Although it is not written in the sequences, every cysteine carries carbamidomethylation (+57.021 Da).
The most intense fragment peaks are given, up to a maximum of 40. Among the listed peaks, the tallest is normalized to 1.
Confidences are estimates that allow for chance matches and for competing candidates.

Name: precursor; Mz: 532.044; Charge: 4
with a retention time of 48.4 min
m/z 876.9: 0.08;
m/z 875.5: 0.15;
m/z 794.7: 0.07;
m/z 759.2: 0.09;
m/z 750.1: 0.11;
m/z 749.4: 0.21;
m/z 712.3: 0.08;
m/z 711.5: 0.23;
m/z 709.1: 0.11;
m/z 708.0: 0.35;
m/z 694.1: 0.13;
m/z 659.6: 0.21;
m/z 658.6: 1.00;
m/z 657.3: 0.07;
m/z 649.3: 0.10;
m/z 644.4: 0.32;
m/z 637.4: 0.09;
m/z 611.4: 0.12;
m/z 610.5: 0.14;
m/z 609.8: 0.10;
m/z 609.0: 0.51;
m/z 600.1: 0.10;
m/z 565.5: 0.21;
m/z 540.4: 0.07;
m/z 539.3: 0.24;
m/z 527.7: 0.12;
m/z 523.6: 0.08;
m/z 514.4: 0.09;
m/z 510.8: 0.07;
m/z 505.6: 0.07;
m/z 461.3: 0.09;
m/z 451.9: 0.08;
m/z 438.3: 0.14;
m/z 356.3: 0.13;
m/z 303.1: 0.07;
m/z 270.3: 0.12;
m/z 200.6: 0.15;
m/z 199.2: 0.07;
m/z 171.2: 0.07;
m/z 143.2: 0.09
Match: FRSGEPLRADSVVTAIAHAK
Estimated confidence: probable, 90%
Modified residues: none; Elemental formula: C93H153N29O28; Intensity explained: 53%; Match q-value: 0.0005; Protein: Phosphoglucosamine mutase (glmM, A9W9G7); Residues: 379-398; Organism: Methylorubrum extorquens
Peak annotations: 539.3 = y(5), 270.3 = y(5)²⁺, 610.5 = y(6), 711.5 = y(7), 356.3 = y(7)²⁺, 565.5 = b(10)²⁺, 609.0 = b(11)²⁺, 658.6 = b(12)²⁺, 708.0 = b(13)²⁺, 657.3 = b(6)-NH3, 600.1 = b(11)-H2O²⁺, 876.9 = b(17)-H2O²⁺, 527.7 = precursor-H2O⁴⁺, 540.4 = y(5) iso1

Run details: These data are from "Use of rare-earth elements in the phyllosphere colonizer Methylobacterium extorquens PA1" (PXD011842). Sample from Methylorubrum extorquens PA1. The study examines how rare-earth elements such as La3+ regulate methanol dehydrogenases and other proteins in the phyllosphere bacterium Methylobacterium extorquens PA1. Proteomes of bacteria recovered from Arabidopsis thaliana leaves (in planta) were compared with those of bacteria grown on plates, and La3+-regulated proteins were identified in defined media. Sample conditions: strain: PA1; material: bacterial cells. The digesting enzyme was trypsin. Instrument: Orbitrap Fusion; fragmentation: HCD. Expect fragment mass errors of up to 0.5 m/z.